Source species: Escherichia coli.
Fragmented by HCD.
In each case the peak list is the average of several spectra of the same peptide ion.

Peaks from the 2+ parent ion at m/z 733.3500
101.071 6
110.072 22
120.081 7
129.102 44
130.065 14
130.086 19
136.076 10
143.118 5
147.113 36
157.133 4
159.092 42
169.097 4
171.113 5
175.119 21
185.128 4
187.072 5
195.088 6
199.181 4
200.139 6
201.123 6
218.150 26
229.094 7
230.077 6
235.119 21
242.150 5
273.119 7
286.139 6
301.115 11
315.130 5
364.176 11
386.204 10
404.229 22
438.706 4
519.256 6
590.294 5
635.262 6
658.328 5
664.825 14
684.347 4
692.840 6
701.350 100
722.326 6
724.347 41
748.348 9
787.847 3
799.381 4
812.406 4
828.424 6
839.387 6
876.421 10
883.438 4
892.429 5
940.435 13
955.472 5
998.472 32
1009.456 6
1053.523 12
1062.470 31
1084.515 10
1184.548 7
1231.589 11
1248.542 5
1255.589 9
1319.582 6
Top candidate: RMAEM(+15.99)IQADWAK - favoured, 70%; RM(+15.99)AEMIQADWAK - outside chance, 30%
The peaks do not settle the modification site.
What each peak is (first sequence): 101.071 (imm(Q)); 129.102 (y(1)-18); 130.086 (y(1)-17); 147.113 (y(1)); 159.092 (imm(W)); 187.072 (int(AD)); 200.139 (y(2)-18); 201.123 (y(2)-17); 218.150 (y(2)); 242.150 (int(IQ)); 315.130 (int(QAD)); 404.229 (y(3)); 438.706 (b(7)^2+); 519.256 (y(4)); 590.294 (y(5)); 635.262 (b(5)); 684.347 (b(6)-64); 701.350 (precursor-64^2+); 724.347 (precursor-18^2+); 748.348 (b(6)); 812.406 (b(7)-64); 883.438 (b(8)-64); 998.472 (b(9)-64); 1062.470 (b(9)); 1184.548 (b(10)-64); 1248.542 (b(10)); 1255.589 (b(11)-64); 1319.582 (b(11))